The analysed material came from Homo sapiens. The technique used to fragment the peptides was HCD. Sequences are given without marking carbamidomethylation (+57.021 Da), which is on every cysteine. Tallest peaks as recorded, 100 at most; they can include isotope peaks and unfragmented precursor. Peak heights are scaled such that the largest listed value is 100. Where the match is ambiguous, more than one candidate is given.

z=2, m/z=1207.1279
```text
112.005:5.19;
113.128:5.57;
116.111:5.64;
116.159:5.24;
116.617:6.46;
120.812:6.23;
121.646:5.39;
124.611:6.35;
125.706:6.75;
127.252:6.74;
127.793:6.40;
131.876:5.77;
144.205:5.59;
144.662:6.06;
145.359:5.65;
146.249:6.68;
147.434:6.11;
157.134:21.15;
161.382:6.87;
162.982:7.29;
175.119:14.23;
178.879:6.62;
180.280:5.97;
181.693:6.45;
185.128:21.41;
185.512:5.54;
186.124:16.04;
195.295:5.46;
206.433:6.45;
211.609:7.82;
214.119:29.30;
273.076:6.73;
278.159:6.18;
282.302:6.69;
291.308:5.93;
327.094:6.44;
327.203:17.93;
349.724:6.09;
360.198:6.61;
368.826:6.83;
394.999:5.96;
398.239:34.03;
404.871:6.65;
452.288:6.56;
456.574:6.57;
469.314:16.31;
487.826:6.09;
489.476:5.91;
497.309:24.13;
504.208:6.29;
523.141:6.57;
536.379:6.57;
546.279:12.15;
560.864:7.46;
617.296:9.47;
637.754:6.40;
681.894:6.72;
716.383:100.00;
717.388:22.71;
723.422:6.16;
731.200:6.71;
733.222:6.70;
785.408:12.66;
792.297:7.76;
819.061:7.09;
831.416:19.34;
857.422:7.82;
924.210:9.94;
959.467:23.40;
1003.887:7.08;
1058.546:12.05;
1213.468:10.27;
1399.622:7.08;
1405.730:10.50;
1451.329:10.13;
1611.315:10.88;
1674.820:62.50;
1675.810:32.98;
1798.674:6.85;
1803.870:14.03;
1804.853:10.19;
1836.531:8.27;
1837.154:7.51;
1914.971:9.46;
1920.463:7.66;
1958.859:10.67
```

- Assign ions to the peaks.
  y1 +R: 175.119
y3 +GQ: 360.198
y4 +W: 546.279
y6 +GI: 716.383
y7 +N(deam): 831.416
y9 +GA: 959.467
y10 +V: 1058.546
y13 +SFL: 1405.730
y16 +PGD: 1674.820
y17 +E: 1803.870
b2 +AL: 185.128
b4 +VN: 398.239
b5 +V: 497.309
a2: 157.134
a5: 469.314
int. VN-CO: 186.124
int. VN: 214.119
int. LVN: 327.203
int. PGDSF: 504.208
int. PGDSFL: 617.296
y6 isotope: 717.388
y16 isotope: 1675.810

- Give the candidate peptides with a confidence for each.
  ALVNVLEPGDSFLVGAN(deam)GIWGQR
Certainty: 99%

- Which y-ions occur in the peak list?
  y1, y3, y4, y6, y7, y9, y10, y13, y16 and y17.